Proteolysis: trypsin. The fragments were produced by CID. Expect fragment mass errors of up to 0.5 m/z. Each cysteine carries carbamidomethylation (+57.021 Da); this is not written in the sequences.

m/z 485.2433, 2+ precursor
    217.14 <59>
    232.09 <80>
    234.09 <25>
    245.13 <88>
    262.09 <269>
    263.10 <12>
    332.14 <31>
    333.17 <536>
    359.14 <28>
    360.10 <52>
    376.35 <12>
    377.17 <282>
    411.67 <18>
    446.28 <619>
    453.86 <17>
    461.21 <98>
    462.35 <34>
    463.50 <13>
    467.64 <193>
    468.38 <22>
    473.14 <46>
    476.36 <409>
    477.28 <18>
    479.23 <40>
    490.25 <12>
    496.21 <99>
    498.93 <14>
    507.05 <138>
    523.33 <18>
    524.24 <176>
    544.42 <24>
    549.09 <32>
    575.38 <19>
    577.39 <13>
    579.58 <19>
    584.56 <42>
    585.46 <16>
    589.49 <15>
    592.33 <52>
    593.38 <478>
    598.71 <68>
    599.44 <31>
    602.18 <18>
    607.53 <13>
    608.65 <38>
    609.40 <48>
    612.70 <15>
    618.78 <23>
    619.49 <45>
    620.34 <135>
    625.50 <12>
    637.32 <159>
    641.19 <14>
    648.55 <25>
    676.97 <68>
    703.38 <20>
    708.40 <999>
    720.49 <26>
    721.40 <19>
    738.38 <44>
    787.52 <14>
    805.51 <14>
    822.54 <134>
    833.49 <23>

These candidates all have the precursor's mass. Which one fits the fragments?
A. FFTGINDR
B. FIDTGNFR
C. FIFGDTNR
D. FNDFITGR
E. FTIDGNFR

D, i.e. FNDFITGR. b and y ions matched to peaks: 2 for A, 5 for B, 2 for C, 12 for D and 6 for E.

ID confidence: very high
What each peak is: 232.09 y_2; 234.09 a_2; 245.13 b_2-NH3; 262.09 b_2; 333.17 y_3; 359.14 b_3-H2O; 360.10 b_3-NH3; 377.17 b_3; 446.28 y_4; 476.36 prec-H2O 2+; 496.21 a_4; 524.24 b_4; 593.38 y_5; 609.40 a_5; 620.34 b_5-NH3; 637.32 b_5; 708.40 y_6; 720.49 b_6-H2O; 738.38 b_6; 822.54 y_7